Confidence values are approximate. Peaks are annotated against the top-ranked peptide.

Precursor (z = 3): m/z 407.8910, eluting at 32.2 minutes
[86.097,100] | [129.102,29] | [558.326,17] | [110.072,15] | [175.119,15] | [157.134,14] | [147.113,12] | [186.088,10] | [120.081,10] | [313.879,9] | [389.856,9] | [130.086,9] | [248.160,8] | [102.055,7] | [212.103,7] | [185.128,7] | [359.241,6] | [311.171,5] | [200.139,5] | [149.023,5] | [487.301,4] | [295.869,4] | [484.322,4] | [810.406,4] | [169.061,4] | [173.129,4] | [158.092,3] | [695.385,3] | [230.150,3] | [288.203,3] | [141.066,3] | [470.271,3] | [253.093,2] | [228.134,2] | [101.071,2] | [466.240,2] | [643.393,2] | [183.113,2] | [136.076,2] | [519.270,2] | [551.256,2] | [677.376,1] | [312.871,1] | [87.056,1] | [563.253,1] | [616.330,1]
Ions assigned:
86.097: immonium L/I
129.102: y1-H2O
558.326: y5
110.072: immonium H
157.134: a2
147.113: y1
186.088: int AN
130.086: y1-NH3
248.160: y2
212.103: int PN
185.128: b2
311.171: int PNV
200.139: int NL-CO
810.406: y7
158.092: int AN-CO
695.385: y6
230.150: y2-H2O
253.093: int DH
228.134: int NL
519.270: y9++
677.376: y6-H2O
87.056: immonium N
ID: IANLDHPNVTK
Probability correct: 0.99
Lower-ranked matches: -
Modified residues: none; Chemical formula: C53H88N16O17; Mass error: -0.1 ppm; Bond coverage: 6 of 10; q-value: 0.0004; Observed mass: 1220.651 Da; Order not fixed by the main ion series: I1-A2, N3-L4, P7-V9

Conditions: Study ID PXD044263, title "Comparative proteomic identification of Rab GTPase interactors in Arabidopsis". The specimen is from Arabidopsis thaliana. enzyme=trypsin. Instrument used: Q Exactive.